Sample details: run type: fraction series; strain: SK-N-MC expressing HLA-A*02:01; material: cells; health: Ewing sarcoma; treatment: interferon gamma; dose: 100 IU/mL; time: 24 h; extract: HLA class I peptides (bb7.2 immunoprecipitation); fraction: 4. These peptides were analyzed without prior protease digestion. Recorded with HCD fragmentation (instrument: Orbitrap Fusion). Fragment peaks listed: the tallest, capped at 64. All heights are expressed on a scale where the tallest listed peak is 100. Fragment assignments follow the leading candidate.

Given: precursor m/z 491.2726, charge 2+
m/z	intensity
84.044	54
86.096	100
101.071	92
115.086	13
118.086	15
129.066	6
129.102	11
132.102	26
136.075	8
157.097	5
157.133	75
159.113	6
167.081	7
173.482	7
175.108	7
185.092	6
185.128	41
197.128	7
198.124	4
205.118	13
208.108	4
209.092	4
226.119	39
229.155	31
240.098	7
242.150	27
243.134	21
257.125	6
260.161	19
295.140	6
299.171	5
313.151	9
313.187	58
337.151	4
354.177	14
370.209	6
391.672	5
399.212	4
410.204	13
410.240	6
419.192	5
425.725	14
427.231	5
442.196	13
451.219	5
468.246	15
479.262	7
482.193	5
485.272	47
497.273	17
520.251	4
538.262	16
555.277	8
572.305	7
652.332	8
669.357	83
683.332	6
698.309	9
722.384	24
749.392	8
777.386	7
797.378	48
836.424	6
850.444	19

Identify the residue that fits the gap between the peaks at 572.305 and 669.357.
Measured gap 97.052 versus residue mass 97.053: a match to proline (P).

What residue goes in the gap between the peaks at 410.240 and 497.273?
Between the peaks lies a gap of 87.033, matching serine (S), for which the residue mass is 87.032.

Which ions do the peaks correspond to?
84.044  Imm-Q-NH3
86.096  Imm-L/I
101.071  Imm-Q
132.102  y1
157.097  PS-CO internal
157.133  a2
167.081  PS-H2O internal
185.092  PS internal
185.128  b2
198.124  QP-CO internal
226.119  QP internal
242.150  y2-H2O
243.134  y2-NH3
257.125  QQ internal
260.161  y2
295.140  QPS-H2O internal
313.151  QPS internal
313.187  b3
354.177  PQQ internal
370.209  y3-H2O
410.204  QPSP internal
410.240  b4
468.246  y4-NH3
479.262  b5-H2O
485.272  y4
497.273  b5
538.262  PSPQQ internal
555.277  y5-NH3
572.305  y5
652.332  y6-NH3
669.357  y6
722.384  b7
850.444  b8

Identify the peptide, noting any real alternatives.
ALQPSPQQL
Assignment confidence: confident, 99%

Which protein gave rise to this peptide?
Sorting nexin-18 (SNX18, Q96RF0), residues 132 to 140.

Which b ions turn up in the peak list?
b2, b3, b4, b5, b7 and b8.

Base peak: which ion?
The peak at m/z 86.096 is assigned to Imm-L/I, which represents the immonium ion of leucine or isoleucine.